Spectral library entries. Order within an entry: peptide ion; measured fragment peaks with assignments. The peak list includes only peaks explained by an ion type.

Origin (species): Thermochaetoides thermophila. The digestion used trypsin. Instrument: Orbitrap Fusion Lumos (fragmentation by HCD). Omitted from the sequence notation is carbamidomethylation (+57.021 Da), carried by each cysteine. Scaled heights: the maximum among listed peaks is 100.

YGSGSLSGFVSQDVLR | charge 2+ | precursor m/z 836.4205
193.097 3 a2
201.123 3 SL internal
214.082 3 SGS-H2O internal
221.092 11 b2
232.093 5 SGS internal
240.134 3 GSL-H2O internal
258.145 3 GSL internal
288.203 6 y2
289.114 3 GSGS internal
290.114 3 b3-H2O
292.129 4 SGF internal
308.124 5 b3
347.135 4 b4-H2O
365.145 2 b4
387.272 14 y3
424.183 2 a5
434.167 7 b5-H2O
452.177 3 b5
502.298 6 y4
547.251 5 b6-H2O
630.357 6 y5
634.283 2 b7-H2O
717.389 41 y6
816.457 31 y7
838.374 2 b9-H2O
963.525 19 y8
1020.546 62 y9
1089.567 5 y10-H2O
1107.578 100 y10
1220.662 27 y11
1307.693 11 y12
1364.714 9 y13
1451.746 4 y14
1508.767 3 y15
ID confidence: secure

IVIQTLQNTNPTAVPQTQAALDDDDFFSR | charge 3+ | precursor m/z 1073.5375
185.164 12 a2
198.123 5 PQ-CO internal
213.159 22 b2
226.118 33 PQ internal
230.113 9 QT internal
242.149 9 IQ internal
252.134 11 PTA-H2O internal
262.150 6 y2
270.144 10 PTA internal
309.155 7 PQT-H2O internal
325.187 6 VPQ internal
326.243 4 b3
327.166 18 PQT internal
341.218 7 VIQ internal
343.197 5 IQT internal
369.212 6 PTAV internal
409.220 7 y3
454.302 7 b4
455.224 15 PQTQ internal
526.262 12 PQTQA internal
537.338 9 b5-H2O
555.350 16 b5
556.287 23 y4
597.298 9 PQTQAA internal
650.423 7 b6-H2O
668.437 6 b6
671.315 19 y5
786.342 14 y6
796.493 11 b7
854.384 14 y15-H2O^2
863.387 32 y15^2
901.367 30 y7
910.531 6 b8
1011.591 10 b9
1016.393 35 y8
1107.614 7 b10-H2O
1108.601 10 b10-NH3
1125.626 21 b10
1129.478 36 y9
1200.514 45 y10
1271.551 38 y11
1382.588 9 y12-NH3
1394.770 5 b13
1399.609 10 y12
1476.813 6 b14-NH3
1500.661 28 y13
1628.714 5 y14
1707.763 10 y15-H2O
1708.735 7 y15-NH3
1725.769 100 y15
1824.844 6 y16
ID confidence: secure

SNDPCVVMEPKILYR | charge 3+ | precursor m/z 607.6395
184.071 7 b2-H2O
185.055 24 b2-NH3
202.082 63 b2
226.154 12 PK internal
230.077 10 ND internal
230.095 14 PC-CO internal
232.111 16 CV-CO internal
258.090 41 PC internal
260.106 11 CV internal
300.082 31 b3-NH3
317.109 37 b3
357.159 30 PCV internal
359.174 7 CVV internal
373.117 15 DPC internal
395.253 29 y6^2
450.768 13 y7-H2O^2
451.266 26 y3
456.227 18 PCVV internal
472.185 7 DPCV internal
502.271 46 y12^3
525.294 11 y8^2
564.350 20 y4
574.828 31 y9^2
624.362 30 y10^2
692.445 9 y5
704.378 33 y11^2
716.310 8 PCVVME internal
752.904 100 y12^2
789.498 68 y6
810.417 27 y13^2
918.540 34 y7
1049.581 66 y8
1148.649 71 y9
1247.718 31 y10
1407.747 7 y11
ID confidence: secure

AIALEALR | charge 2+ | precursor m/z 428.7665
185.128 29 b2
201.087 1 EA internal
243.134 1 LE internal
256.165 9 b3
271.176 3 y2-NH3
288.203 2 y2
314.171 4 ALE internal
342.214 2 y3-NH3
359.240 12 y3
385.208 4 ALEA internal
470.272 2 y4-H2O
471.256 1 y4-NH3
488.283 23 y4
601.366 24 y5
654.391 1 y6-H2O
655.378 1 y6-NH3
672.403 100 y6
785.486 2 y7
ID confidence: secure